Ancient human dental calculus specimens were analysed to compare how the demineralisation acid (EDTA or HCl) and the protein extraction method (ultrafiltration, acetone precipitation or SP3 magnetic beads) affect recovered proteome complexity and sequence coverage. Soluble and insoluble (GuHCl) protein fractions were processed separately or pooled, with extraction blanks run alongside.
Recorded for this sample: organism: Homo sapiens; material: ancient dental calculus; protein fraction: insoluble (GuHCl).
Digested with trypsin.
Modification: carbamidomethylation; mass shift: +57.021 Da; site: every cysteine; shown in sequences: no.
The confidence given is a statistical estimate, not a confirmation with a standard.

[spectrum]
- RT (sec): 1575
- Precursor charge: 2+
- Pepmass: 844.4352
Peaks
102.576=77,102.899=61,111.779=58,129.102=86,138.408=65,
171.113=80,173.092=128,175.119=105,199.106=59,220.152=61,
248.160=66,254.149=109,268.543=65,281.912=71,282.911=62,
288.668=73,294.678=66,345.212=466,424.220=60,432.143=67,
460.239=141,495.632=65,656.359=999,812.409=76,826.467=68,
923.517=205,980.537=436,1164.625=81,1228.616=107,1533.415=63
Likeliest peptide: ATVSTTM(+15.99)GPGIPVDPTK (99%)
Monoisotopic mass: 1686.8498 Da; Precursor mass error: +3.6 ppm; Bonds covered: 9 of 16
Marked peaks: 248.160 is y2 | 345.212 is y3 | 656.359 is y6 | 826.467 is y8 | 923.517 is y9 | 980.537 is y10 | 173.092 is b2 | 460.239 is b5 | 1228.616 is b13 | 129.102 is y1-18 | 1164.625 is y12-64 | 254.149 is b3-18 | 171.113 is int. GI | 199.106 is int. PT